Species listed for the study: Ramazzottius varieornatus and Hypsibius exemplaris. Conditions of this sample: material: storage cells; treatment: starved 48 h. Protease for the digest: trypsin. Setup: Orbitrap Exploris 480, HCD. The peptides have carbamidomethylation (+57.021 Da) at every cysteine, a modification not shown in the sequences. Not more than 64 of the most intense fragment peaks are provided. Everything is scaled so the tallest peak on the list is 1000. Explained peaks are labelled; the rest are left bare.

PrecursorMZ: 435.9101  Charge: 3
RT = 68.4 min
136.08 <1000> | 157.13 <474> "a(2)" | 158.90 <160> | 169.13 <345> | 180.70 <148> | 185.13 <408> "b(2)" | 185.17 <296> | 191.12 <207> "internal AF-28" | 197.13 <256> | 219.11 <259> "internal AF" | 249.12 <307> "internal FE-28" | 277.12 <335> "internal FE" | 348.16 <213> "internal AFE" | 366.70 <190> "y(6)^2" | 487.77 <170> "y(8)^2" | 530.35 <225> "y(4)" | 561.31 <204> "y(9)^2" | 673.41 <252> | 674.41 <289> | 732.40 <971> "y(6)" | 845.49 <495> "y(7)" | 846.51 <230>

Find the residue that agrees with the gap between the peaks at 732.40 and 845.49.
gap=113.09; residue=leucine or isoleucine (L/I); residue mass=113.08

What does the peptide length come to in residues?
11 residues.

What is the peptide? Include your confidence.
IAFEISDINKR [0.99]

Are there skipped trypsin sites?
Missed after K10; count 1.

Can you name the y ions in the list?
y4, y6, y7, y8 and y9.

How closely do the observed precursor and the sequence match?
The m/z calculates to 435.9102, so the error is -0.3 ppm.

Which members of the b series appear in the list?
b2.